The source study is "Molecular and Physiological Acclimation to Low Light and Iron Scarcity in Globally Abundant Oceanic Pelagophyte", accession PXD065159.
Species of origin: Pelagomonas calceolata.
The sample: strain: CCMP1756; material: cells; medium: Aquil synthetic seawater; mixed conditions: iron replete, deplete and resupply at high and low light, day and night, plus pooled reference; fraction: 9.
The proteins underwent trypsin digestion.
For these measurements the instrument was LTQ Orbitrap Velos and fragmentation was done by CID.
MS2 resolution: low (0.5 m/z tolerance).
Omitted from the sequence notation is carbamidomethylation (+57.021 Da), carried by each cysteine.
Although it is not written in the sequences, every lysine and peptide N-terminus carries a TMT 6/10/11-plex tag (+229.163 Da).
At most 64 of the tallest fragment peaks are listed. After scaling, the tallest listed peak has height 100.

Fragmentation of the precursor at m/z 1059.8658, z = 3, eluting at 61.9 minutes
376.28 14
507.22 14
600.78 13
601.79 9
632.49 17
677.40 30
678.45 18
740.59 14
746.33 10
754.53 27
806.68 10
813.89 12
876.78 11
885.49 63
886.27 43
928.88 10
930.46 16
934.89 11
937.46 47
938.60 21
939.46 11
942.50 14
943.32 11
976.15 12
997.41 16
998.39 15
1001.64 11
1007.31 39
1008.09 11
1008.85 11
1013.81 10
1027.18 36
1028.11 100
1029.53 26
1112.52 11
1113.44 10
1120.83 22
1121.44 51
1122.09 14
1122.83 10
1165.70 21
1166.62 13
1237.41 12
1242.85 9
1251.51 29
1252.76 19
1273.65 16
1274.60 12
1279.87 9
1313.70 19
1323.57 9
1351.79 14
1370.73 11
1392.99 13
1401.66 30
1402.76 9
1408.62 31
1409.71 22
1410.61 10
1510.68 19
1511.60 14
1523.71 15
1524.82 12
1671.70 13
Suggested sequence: MRDNAIVGNIGHFDNEIDMEGLMK
Probability correct: 99%
Alternative assignments: none in contention
Elemental formula: C130[13C]8H223N35[15N]2O42S3; Calculated mass: 3176.5823 Da; Mass error: -2.1 ppm; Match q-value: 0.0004; From protein: Adenosylhomocysteinase (PCAL00307_LOCUS10889, A0A7S3ZVV0); Location: 336-359; Protein's organism: Pelagomonas calceolata
Peak annotations:
376.28: y1+
507.22: y2+
600.78: b9++
677.40: y4+
746.33: b4+
754.53: b12++
885.49: b14++
930.46: b6+
937.46: y6+
938.60: y6+ iso1
942.50: b15++
1007.31: b16++
1029.53: b7+
1112.52: b18-NH3++ or b18-H2O++
1121.44: b18++
1165.70: y8+
1166.62: y8+ iso1
1251.51: b20++
1273.65: y21++
1279.87: b21++
1313.70: b10+
1370.73: b11+
1401.66: b23++
1408.62: y10+
1409.71: y10+ iso1
1523.71: y11+
1524.82: y11+ iso1